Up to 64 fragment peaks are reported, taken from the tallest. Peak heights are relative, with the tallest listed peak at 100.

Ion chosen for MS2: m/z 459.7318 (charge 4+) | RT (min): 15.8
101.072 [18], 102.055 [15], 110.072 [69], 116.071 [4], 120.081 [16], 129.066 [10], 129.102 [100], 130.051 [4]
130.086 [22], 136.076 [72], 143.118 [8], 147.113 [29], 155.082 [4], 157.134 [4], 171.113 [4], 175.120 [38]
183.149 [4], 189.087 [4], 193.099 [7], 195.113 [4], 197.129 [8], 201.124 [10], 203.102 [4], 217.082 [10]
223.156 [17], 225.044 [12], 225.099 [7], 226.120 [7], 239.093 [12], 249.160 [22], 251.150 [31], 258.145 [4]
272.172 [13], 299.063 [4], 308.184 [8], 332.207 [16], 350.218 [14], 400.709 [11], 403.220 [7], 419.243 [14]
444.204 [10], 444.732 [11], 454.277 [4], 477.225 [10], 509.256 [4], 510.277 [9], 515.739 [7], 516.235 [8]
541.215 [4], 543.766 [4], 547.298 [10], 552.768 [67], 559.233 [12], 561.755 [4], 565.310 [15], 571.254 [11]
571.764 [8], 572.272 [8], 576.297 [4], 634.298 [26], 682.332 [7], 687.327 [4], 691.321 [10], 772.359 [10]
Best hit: HLVSQLQN(+0.98)DLKDC(+57.02)HK (85%); alternatively HLVSQLQ(+0.98)NDLKDC(+57.02)HK (10%)
The peaks do not settle the modification site.
Modified residues: deamidation on N8 and carbamidomethylation on C13 | Molecular formula: C77H126N24O26S | Share of listed intensity explained: 44% | Backbone bonds with an ion: 9 of 14 | Residues whose order the peaks leave open: H1-L2, S4-Q5, L6-Q7, N8-D9, C13-H14
Peak labels (best match):
  129.10 y1-H2O+
  110.07 H immonium
  251.15 b2+
  147.11 y1+
  130.09 y1-NH3+
  101.07 Q immonium
  223.16 a2+
  332.21 b3-H2O+
  565.31 b5+
  350.22 b3+
  419.24 b4-H2O+
  559.23 y4+
  400.71 y6++
  571.25 y9-NH3++
  444.20 y3+
  547.30 b5-H2O+
  515.74 y8++
  687.33 y5+
  541.22 y4-H2O+

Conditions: The material is from Homo sapiens. Sample details: material: purified centrosomes; extract: centrosome fraction; method: nanoLC-MS/MS, Q Exactive. The proteins had been digested by trypsin. The method of fragmentation was HCD.